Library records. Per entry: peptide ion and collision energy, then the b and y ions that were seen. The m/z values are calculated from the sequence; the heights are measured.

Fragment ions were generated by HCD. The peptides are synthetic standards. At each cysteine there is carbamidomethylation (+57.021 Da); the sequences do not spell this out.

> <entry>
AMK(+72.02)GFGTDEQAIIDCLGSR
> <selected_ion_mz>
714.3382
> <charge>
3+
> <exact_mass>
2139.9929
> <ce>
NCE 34
175.119   100 <y1>; 319.172   16 <y3>; 403.201   19 <b3>; 880.387   19 <b8>

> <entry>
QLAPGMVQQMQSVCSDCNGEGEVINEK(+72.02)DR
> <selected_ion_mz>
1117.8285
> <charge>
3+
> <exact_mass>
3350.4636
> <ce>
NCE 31
175.119   20 <y1>; 242.150   37 <b2>; 290.146   24 <y2>; 313.187   52 <b3>; 410.240   2 <b4>
467.261   3 <b5>; 473.254   1 <y7 2+>; 490.262   30 <y3>; 537.775   1 <y8 2+>; 566.286   2 <y9 2+>
598.302   15 <b6>; 619.305   26 <y4>; 659.318   6 <y11 2+>; 697.370   18 <b7>; 733.348   100 <y5>
825.429   10 <b8>; 846.432   81 <y6>; 853.868   1 <y14 2+>; 945.500   49 <y7>; 953.487   10 <b9>
977.399   1 <y16 2+>; 1026.933   1 <y17 2+>; 1074.543   13 <y8>; 1084.528   8 <b10>; 1131.564   56 <y9>
1212.586   11 <b11>; 1260.607   7 <y10>; 1299.618   4 <b12>; 1317.628   20 <y11>; 1398.687   5 <b13>
1431.671   5 <y12>; 2052.860   1 <y17>; 2091.872   1 <b19>

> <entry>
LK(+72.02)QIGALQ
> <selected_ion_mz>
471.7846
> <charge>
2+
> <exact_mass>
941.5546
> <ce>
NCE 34
147.076   100 <y1>; 260.160   21 <y2>; 306.689   2 <b5 2+>; 314.207   23 <b2>; 442.266   31 <b3>
555.350   13 <b4>; 612.372   7 <b5>; 683.409   13 <b6>; 796.493   1 <b7>

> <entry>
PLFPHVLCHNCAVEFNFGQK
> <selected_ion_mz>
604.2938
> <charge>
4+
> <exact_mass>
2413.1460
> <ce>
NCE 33
147.113   48 <y1>; 211.144   79 <b2>; 240.134   19 <y4 2+>; 275.171   20 <y2>; 296.666   71 <b5 2+>
332.193   46 <y3>; 346.200   15 <b6 2+>; 358.213   35 <b3>; 405.875   39 <b10 3+>; 455.265   12 <b4>
459.218   90 <b11 3+>; 479.261   62 <y4>; 482.897   21 <b12 3+>; 515.920   6 <b13 3+>; 551.287   13 <b9 2+>
592.324   28 <b5>; 593.304   58 <y5>; 608.308   35 <b10 2+>; 653.970   5 <y16 3+>; 686.321   13 <y17 3+>
688.324   38 <b11 2+>; 691.393   10 <b6>; 723.842   54 <b12 2+>; 725.830   11 <y12 2+>; 740.373   81 <y6>
773.376   20 <b13 2+>; 805.846   6 <y13 2+>; 837.898   25 <b14 2+>; 862.388   15 <y14 2+>; 869.415   100 <y7>
911.922   18 <y15 2+>; 964.507   10 <b8>; 968.484   63 <y8>; 980.451   31 <y16 2+>; 1028.978   5 <y17 2+>
1039.521   26 <y9>; 1199.551   15 <y10>; 1313.594   8 <y11>

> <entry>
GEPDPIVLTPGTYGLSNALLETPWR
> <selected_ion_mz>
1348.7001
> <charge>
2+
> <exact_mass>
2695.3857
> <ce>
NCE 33
175.119   12 <y1>; 187.071   2 <b2>; 284.124   5 <b3>; 399.151   5 <b4>; 458.251   19 <y3>
496.204   5 <b5>; 559.299   21 <y4>; 609.288   11 <b6>; 688.341   8 <y5>; 708.356   17 <b7>
801.425   7 <y6>; 821.440   11 <b8>; 887.960   6 <y16 2+>; 914.509   4 <y7>; 922.488   10 <b9>
985.547   5 <y8>; 1099.589   3 <y9>; 1186.621   12 <y10>; 1299.706   3 <y11>; 1356.727   14 <y12>
1510.779   4 <b15>; 1519.790   10 <y13>; 1620.838   5 <y14>; 1677.859   7 <y15>; 1774.912   100 <y16>
1875.960   30 <y17>; 1989.044   22 <y18>

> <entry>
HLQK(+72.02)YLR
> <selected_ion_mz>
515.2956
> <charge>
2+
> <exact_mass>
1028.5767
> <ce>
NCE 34
175.119   38 <y1>; 251.150   51 <b2>; 288.203   4 <y2>; 290.166   2 <b4 2+>; 379.209   2 <b3>
451.266   6 <y3>; 579.325   6 <b4>; 651.382   17 <y4>; 742.388   5 <b5>; 779.441   100 <y5>
855.472   2 <b6>; 892.525   77 <y6>

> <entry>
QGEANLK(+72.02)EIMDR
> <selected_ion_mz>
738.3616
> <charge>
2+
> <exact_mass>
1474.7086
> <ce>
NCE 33
175.119   43 <y1>; 290.146   19 <y2>; 421.186   100 <y3>; 534.270   88 <y4>; 663.313   65 <y5>